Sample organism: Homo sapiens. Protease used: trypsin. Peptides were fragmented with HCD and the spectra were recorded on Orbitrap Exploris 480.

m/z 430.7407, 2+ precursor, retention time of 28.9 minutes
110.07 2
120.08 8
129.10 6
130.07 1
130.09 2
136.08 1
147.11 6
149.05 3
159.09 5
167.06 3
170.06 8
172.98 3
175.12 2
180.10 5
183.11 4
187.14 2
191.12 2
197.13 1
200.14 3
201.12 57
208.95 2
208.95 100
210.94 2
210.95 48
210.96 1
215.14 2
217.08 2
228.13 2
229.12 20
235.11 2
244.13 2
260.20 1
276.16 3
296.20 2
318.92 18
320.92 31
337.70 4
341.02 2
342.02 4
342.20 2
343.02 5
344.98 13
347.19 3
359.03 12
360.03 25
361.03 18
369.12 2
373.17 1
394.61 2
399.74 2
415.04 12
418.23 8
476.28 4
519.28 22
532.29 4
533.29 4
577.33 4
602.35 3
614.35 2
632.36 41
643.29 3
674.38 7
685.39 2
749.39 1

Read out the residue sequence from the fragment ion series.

The uncharged mass of the precursor at m/z 430.7407 (2+) is 859.467 Da.

The y series is read from the C-terminus and starts from water plus a proton (19.018):
y1 147.11: +128.09 = K
y2 276.16: +129.05 = E
y3 347.19: +71.03 = A
y4 418.23: +71.04 = A
y5 519.28: +101.05 = T
y6 632.36: +113.08 = L/I
Mass difference, last y ion to MH+: 228.11 = maybe D + L/I, or E + V; order not shown

b series | from N-terminus | start H+ (1.007):
b2 229.12: +228.11 = maybe D + L/I, or E + V, or M + P; order not shown
b3 342.20: +113.08 = L/I

So far the sequence reads <228.11>LTAAEK, with masses in place of the unread parts. I and L are not distinguished.

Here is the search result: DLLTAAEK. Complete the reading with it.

DL accounts for the 228.11 gap (calc. 228.111).
Its calculated mass is 859.465 Da, and the precursor gives 859.467.

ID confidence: confident
Ion assignments:
  147.11 y1
  276.16 y2
  347.19 y3
  418.23 y4
  519.28 y5
  632.36 y6
  229.12 b2
  342.20 b3
  129.10 y1-18
  130.09 y1-17
  614.35 y6-18
  201.12 a2
  244.13 internal TAA
  373.17 internal TAAE